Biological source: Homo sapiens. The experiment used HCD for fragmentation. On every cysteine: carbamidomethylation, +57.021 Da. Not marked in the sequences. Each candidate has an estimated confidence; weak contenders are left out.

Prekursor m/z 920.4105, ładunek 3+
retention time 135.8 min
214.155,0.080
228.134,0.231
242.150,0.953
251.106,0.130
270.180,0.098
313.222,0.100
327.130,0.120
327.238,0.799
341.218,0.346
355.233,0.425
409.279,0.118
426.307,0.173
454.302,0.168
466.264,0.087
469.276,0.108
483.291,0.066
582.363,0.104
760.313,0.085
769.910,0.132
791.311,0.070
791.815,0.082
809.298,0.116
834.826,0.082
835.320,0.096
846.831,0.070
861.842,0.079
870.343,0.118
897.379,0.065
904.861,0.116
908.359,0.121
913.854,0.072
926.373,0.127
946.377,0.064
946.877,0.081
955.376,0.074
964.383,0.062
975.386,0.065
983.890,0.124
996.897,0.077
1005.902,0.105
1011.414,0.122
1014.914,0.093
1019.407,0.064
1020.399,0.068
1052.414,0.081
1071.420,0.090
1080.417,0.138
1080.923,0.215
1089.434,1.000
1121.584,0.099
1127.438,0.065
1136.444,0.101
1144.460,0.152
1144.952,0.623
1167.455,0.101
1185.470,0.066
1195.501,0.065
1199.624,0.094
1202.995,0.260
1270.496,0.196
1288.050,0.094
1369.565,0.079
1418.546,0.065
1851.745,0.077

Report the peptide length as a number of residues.
Peptide length = 26 residues.

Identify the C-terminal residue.
M = methionine.

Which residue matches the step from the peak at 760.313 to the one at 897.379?
The observed gap, 137.066, agrees with the residue mass of histidine (H), 137.059.

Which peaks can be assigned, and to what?
251.106 [y2+ +TM] | 760.313 [y7+] | 897.379 [y8+ +H] | 1011.414 [y9+ +N] | 1270.496 [y12+ +GSD] | 1369.565 [y13+ +V] | 1851.745 [y17+] | 926.373 [y17++] | 983.890 [y18++ +D] | 1089.434 [y20++ +PN] | 1202.995 [y22++ +VQ] | 1288.050 [y24++ +GI] | 242.150 [b3+ +LAG] | 355.233 [b4+ +I] | 454.302 [b5+ +V] | 582.363 [b6+ +Q] | 975.386 [y18-NH3++] | 1080.417 [y20-H2O++] | 1080.923 [y20-NH3++] | 1144.460 [y21-H2O++] | 1144.952 [y21-NH3++] | 214.155 [a3+] | 327.238 [a4+] | 426.307 [a5+] | 228.134 [internal-VQ] | 270.180 [internal-GIV] | 327.130 [internal-PND] | 341.218 [internal-IVQ]

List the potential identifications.
* LAGIVQPNDGQCHVGSDNHYSASTTM - 99%